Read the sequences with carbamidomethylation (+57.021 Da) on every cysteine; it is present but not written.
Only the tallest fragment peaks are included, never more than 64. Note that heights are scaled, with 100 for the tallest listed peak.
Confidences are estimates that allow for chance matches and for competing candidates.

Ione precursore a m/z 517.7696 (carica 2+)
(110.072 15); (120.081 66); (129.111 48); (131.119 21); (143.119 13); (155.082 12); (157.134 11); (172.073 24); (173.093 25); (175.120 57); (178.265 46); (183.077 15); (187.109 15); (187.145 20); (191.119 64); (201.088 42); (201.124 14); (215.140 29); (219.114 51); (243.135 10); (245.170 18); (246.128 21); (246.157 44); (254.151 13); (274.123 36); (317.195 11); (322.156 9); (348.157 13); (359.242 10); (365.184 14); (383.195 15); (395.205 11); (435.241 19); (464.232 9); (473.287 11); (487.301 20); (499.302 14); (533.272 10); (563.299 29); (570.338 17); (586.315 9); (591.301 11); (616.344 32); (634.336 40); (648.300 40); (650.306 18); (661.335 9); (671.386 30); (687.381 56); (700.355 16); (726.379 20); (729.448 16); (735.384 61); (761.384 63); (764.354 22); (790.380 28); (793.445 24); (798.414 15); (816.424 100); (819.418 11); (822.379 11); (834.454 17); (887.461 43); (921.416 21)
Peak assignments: y1+ 175.120, y2+ 246.157, y3+ 359.242, y4+ 487.301, y5+ 616.344, y6+ 687.381, y7+ 816.424, y8+ 887.461, b2+ 219.114, b3+ 348.157, y7-H2O+ 798.414, a2+ 191.119, immonium F 120.081
Call: FAEAEQIAR [0.99]
Modified residues: none
Theoretical neutral mass: 1033.5193 Da
Share of listed intensity explained: 34%
Cleavages seen: 8 of 8
Source protein: Pilus assembly protein (Contains TPR repeats) (RHE_CH00212, Q2KDQ0)
Residues: 227-235
Organism: Rhizobium etli
Measured neutral mass: 1033.525 Da
Order not shown by the fragments: none

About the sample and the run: The sample material stems from Rhizobium etli CFN 42. Proteins were cut into peptides with trypsin. Instrument: LTQ; fragmentation: HCD.